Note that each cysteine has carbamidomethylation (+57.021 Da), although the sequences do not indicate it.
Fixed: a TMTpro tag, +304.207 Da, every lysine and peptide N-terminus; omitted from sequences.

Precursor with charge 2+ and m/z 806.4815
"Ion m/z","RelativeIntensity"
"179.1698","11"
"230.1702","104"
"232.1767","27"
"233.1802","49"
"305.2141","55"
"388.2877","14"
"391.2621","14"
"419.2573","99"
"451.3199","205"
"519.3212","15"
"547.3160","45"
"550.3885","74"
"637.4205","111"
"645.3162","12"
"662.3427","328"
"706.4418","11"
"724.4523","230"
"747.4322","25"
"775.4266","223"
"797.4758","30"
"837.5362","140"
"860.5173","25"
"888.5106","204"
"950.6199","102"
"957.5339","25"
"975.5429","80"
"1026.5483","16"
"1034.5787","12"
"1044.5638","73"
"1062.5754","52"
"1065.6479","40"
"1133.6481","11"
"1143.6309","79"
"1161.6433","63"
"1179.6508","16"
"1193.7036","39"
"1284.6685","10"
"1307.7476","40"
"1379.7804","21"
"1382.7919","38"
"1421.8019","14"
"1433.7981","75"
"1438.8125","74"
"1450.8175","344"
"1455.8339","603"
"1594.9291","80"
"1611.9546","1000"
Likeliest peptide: NQDIISSVK
Assignment confidence: secure, 99%
Modifications: only the fixed ones
Backbone bonds with an ion: 8 of 8
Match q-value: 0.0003
From protein: Nebulette isoform X1 (NEBL, A0A9F2NVJ8)
Organism: Python bivittatus
Neutral mass: 1610.948 Da
Assigned peaks:
y1+: 451.3199
y2+: 550.3885
y3+: 637.4205
y4+: 724.4523
y5+: 837.5362
y6+: 950.6199
y7+: 1065.6479
y8+: 1193.7036
b1+: 419.2573
b2+: 547.3160
b3+: 662.3427
b4+: 775.4266
b5+: 888.5106
b6+: 975.5429
b7+: 1062.5754
b8+: 1161.6433
y4-H2O+: 706.4418
b3-NH3+: 645.3162
b6-H2O+: 957.5339
b7-H2O+: 1044.5638
b8-H2O+: 1143.6309
a1+: 391.2621
a2+: 519.3212
a4+: 747.4322
a5+: 860.5173
a7+: 1034.5787
a8+: 1133.6481
p-H2O++: 797.4758
p+: 1611.9546
whole tag: 305.2141

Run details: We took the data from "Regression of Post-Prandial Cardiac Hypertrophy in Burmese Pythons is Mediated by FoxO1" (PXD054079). This sample is of Python bivittatus origin. The sample: material: heart ventricle tissue; mixed: pooled feeding timepoints (TMT multiplex). Digestion enzyme: trypsin. Acquisition instrument: Q Exactive HF-X. The peak lists were processed by MaxQuant, which moves fragments of known charge to their 1+ m/z.